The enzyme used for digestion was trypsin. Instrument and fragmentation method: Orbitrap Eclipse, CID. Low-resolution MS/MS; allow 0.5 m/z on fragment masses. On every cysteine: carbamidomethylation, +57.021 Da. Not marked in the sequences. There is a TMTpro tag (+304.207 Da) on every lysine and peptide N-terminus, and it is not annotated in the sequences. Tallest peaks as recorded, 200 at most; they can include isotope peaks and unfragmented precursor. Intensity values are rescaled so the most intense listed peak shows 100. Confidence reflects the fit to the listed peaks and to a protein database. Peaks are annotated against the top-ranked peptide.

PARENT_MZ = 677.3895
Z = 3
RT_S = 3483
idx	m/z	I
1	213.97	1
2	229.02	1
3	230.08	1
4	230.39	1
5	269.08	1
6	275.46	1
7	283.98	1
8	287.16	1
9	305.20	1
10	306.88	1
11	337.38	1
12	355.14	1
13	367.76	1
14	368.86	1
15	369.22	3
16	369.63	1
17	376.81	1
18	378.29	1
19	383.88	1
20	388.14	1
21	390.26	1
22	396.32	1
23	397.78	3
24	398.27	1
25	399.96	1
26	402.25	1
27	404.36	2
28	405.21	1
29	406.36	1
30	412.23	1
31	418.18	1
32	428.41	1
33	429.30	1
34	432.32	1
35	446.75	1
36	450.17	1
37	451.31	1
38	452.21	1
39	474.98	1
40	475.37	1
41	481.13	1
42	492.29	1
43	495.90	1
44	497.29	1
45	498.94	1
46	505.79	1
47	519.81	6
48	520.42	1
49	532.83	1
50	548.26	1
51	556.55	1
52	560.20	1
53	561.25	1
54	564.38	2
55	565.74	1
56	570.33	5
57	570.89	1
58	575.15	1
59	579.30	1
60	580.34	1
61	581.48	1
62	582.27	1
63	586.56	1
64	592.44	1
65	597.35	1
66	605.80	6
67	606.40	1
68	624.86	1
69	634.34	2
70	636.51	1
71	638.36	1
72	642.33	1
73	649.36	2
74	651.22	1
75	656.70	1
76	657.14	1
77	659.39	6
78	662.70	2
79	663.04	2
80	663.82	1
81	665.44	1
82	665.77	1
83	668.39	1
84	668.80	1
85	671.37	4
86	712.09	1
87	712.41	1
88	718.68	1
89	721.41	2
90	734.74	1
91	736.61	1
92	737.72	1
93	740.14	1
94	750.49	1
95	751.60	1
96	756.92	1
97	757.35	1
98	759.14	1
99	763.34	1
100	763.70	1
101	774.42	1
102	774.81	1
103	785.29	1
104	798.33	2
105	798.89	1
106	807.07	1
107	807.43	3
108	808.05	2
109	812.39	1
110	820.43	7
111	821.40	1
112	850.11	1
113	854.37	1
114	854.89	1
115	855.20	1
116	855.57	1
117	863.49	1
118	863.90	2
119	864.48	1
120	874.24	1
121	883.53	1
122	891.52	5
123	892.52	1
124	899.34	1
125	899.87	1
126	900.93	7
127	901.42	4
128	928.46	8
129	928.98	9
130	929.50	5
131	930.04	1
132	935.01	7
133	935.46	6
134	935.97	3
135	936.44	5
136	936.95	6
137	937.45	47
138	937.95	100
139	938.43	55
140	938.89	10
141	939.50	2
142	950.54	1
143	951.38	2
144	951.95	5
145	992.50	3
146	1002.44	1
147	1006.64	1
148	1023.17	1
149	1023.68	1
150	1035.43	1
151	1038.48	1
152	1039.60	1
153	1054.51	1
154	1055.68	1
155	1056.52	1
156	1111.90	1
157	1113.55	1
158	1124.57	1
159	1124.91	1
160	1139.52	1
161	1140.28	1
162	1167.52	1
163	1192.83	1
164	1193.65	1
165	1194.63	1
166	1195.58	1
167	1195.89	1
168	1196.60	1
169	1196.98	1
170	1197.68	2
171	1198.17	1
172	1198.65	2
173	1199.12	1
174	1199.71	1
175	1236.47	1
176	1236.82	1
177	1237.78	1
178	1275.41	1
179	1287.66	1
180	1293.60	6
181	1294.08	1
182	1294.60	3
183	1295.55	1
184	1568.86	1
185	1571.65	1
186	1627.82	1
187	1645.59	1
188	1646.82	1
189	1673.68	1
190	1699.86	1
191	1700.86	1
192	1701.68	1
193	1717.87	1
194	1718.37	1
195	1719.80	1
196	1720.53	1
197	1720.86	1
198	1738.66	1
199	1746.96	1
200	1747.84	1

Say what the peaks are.
y8 = 820.43, y10 +TA = 992.50, y13 +GPF = 1293.60, b1 2+ +K = 369.22, b2 2+ +G = 397.78, b4 2+ +PF = 519.81, b6 2+ +TA = 605.80, b7 2+ +G = 634.34, b11 2+ = 807.43, b12 2+ +L = 863.90, b13 2+ +E = 928.98, y6-NH3 = 659.39, p-H2O 3+ = 671.37, y8 13C = 821.40

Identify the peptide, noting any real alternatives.
#1 KGPFTAGSSATLER (0.99)

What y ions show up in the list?
y8, y10 and y13.

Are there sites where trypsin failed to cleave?
Yes: after K1 (1 in all).

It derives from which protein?
Putative integrin-like protein (KY5_4223c, A0A291QC08), residues 210 to 223.